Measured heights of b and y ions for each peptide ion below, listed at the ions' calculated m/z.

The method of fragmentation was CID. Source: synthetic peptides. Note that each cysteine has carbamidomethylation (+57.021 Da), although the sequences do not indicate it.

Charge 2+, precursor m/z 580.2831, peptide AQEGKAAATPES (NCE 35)
-----
200.10,6 = b2
329.15,4 = b3
332.15,59 = y3
414.71,1 = b9++
433.19,35 = y4
463.24,2 = b10++
504.23,7 = y5
514.26,5 = b5
527.76,22 = b11++
544.76,2 = y11++
646.30,3 = y7
656.34,14 = b7
727.37,44 = b8
828.42,100 = b9
831.42,11 = y9
960.46,21 = y10
-----

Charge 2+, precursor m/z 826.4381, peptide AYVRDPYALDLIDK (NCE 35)
-----
262.14,8 = y2
334.18,1 = b3
375.22,9 = y3
468.73,3 = b8++
488.31,34 = y4
490.28,11 = b4
525.27,4 = b9++
582.79,21 = b10++
603.33,16 = y5
605.30,73 = b5
639.33,7 = b11++
695.87,2 = b12++
702.36,4 = b6
709.39,6 = y12++
716.42,8 = y6
753.39,1 = b13++
787.46,11 = y7
865.42,15 = b7
936.46,20 = b8
950.52,3 = y8
1047.57,77 = y9
1049.54,29 = b9
1162.60,9 = y10
1164.57,100 = b10
1277.65,37 = b11
1318.70,1 = y11
1390.74,55 = b12
1505.76,41 = b13
-----

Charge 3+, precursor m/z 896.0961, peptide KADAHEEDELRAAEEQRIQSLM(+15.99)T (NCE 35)
-----
315.17,8 = b3
523.26,12 = b5
652.30,12 = b6
683.32,4 = b12++
718.84,4 = b13++
774.89,8 = y13++
781.35,12 = b7
783.36,28 = b14++
831.44,100 = y14++
847.88,28 = b15++
864.46,60 = y7
896.37,8 = b8
953.47,24 = y16++
989.96,4 = b17++
992.52,20 = y8
1017.99,40 = y17++
1025.42,36 = b9
1046.51,16 = b18++
1082.51,52 = y18++
1110.54,32 = b19++
1121.56,12 = y9
1138.50,4 = b10
1151.04,68 = y19++
1186.56,80 = y20++
1210.59,32 = b21++
1244.07,36 = y21++
1250.60,4 = y10
1279.59,36 = y22++
1284.11,4 = b22++
1392.68,4 = y12
-----

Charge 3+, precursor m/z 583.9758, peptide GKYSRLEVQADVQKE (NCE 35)
-----
186.12,5 = b2
202.61,1 = y3++
276.16,15 = y2
309.66,11 = y5++
345.18,1 = y6++
349.19,3 = b3
353.21,23 = b6++
404.21,4 = y3
409.21,55 = y7++
417.73,7 = b7++
436.22,3 = b4
458.74,14 = y8++
467.26,36 = b8++
503.28,32 = y4
523.26,26 = y9++
531.29,22 = b9++
566.81,53 = b10++
618.31,26 = y5
624.32,64 = b11++
657.85,5 = y11++
673.86,42 = b12++
689.35,22 = y6
701.37,23 = y12++
705.40,39 = b6
737.89,100 = b13++
782.90,99 = y13++
801.93,59 = b14++
817.41,30 = y7
834.45,7 = b7
916.47,7 = y8
933.52,49 = b8
1045.52,5 = y9
1061.57,3 = b9
1132.61,3 = b10
1346.71,3 = b12
-----

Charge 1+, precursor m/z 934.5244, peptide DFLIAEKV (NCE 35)
-----
263.10,6 = b2
375.22,14 = y3
376.19,76 = b3
446.26,46 = y4
489.27,49 = b4
559.34,25 = y5
560.31,59 = b5
672.43,16 = y6
689.35,100 = b6
817.45,31 = b7
819.50,53 = y7
-----

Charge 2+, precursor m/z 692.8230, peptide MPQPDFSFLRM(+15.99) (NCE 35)
-----
229.10,1 = b2
322.15,6 = y2
357.16,22 = b3
435.24,9 = y3
514.75,5 = y8++
578.78,7 = y9++
582.31,12 = y4
610.30,12 = b10++
627.30,36 = y10++
669.34,20 = y5
716.31,2 = b6
816.41,17 = y6
931.43,5 = y7
1028.49,100 = y8
1063.49,2 = b9
1156.55,8 = y9
1219.59,2 = b10
1253.60,3 = y10
-----

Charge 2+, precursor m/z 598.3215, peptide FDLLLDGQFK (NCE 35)
-----
263.10,12 = b2
294.18,9 = y2
376.19,37 = b3
422.24,2 = y3
467.27,7 = y8++
479.26,40 = y4
489.27,38 = b4
594.29,3 = y5
707.37,100 = y6
717.38,12 = b6
774.40,2 = b7
820.46,37 = y7
902.46,6 = b8
933.54,30 = y8
1048.57,2 = y9
1049.53,6 = b9
-----

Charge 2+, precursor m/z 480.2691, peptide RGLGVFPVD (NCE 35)
-----
233.11,3 = y2
315.69,3 = b6++
330.17,76 = y3
364.22,79 = b7++
384.24,7 = b4
413.75,73 = b8++
630.37,100 = b6
826.49,20 = b8
-----